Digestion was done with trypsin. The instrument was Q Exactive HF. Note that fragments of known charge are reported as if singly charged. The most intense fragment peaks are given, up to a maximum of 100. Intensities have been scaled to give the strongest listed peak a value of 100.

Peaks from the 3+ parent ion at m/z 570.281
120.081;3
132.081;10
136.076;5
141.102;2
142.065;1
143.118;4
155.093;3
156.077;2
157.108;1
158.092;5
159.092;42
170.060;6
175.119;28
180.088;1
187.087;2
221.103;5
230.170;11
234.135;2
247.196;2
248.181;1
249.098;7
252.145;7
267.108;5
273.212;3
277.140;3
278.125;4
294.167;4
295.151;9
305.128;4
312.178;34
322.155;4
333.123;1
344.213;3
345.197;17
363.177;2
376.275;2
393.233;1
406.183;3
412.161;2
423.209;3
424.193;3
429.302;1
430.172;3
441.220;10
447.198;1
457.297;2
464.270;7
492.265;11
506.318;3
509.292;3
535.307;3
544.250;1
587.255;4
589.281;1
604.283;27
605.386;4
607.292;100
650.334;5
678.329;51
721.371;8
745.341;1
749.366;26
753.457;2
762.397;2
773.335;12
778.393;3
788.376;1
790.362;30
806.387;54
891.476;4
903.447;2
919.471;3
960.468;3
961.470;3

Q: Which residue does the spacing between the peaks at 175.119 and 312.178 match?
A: The gap is 137.059, which matches histidine (H), residue mass 137.059.

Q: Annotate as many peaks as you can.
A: 175.119 -> y1 +R, 312.178 -> y2 +H, 441.220 -> y3 +E, 604.283 -> y4 +Y, 790.362 -> y5 +W, 903.447 -> y6 +I, 960.468 -> y7 +G, 345.197 -> b1 +[TMT6plex]-D, 492.265 -> b2 +F, 607.292 -> b3 +D, 678.329 -> b4 +A, 749.366 -> b5 +A, 806.387 -> b6 +G, 919.471 -> b7 +I, 157.108 -> y1-H2O, 158.092 -> y1-NH3, 294.167 -> y2-H2O, 295.151 -> y2-NH3, 423.209 -> y3-H2O, 424.193 -> y3-NH3, 587.255 -> y4-NH3, 773.335 -> y5-NH3, 589.281 -> b3-H2O, 788.376 -> b6-H2O, 464.270 -> a2, 650.334 -> a4, 721.371 -> a5, 778.393 -> a6, 891.476 -> a7, 249.098 -> int(EH-H2O), 267.108 -> int(EH), 412.161 -> int(YEH-H2O), 430.172 -> int(YEH), 120.081 -> immonium F, 136.076 -> immonium Y, 159.092 -> immonium W, 230.170 -> whole tag, 961.470 -> y7 13C

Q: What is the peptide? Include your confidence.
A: [TMT6plex]-DFDAAGIWYEHR [0.99]

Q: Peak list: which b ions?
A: b1, b2, b3, b4, b5, b6 and b7.

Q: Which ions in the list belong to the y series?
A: y1, y2, y3, y4, y5, y6 and y7.

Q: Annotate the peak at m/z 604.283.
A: Peak m/z 604.283 -> y4: the last 4 residues (YEHR), charge 1+.